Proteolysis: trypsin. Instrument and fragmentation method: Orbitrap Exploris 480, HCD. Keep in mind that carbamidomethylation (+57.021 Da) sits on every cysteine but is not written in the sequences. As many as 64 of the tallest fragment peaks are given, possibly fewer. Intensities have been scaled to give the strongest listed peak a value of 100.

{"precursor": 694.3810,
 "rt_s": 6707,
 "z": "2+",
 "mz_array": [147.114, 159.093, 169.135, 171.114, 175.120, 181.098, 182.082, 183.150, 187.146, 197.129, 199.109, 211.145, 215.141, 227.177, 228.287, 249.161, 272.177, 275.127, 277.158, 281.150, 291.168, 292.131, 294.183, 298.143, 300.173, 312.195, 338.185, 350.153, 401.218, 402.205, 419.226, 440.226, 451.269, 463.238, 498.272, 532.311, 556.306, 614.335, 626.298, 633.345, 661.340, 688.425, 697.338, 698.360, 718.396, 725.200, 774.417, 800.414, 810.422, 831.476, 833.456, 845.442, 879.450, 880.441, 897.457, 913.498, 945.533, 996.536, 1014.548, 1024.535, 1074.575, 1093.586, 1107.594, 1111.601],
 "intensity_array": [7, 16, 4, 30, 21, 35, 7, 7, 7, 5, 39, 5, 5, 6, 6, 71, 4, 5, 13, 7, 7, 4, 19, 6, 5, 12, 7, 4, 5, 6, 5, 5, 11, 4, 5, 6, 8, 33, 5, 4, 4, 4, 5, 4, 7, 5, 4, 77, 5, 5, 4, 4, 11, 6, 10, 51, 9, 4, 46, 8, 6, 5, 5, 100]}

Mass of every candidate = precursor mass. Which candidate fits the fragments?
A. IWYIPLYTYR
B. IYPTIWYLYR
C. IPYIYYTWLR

Best fit: B

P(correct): 99%
Peak labels: {"imm W": 159.09, "internal PT-CO": 171.11, "y1": 175.12, "internal PT-H2O": 181.10, "internal TI-CO": 187.15, "internal TI-H2O": 197.13, "internal PT": 199.11, "internal TI": 215.14, "a2": 249.16, "internal IW-CO": 272.18, "b2": 277.16, "internal PTI-H2O": 294.18, "internal IW": 300.17, "internal PTI": 312.20, "y2": 338.19, "internal WY": 350.15, "internal TIW": 401.22, "y3": 451.27, "internal IWY": 463.24, "internal PTIW": 498.27, "y8^2": 556.31, "y4": 614.34, "internal WYLY": 626.30, "internal PTIWY": 661.34, "b6": 774.42, "y5": 800.41, "y6": 913.50, "y7-H2O": 996.54, "y7": 1014.55, "y8-H2O": 1093.59, "y8": 1111.60}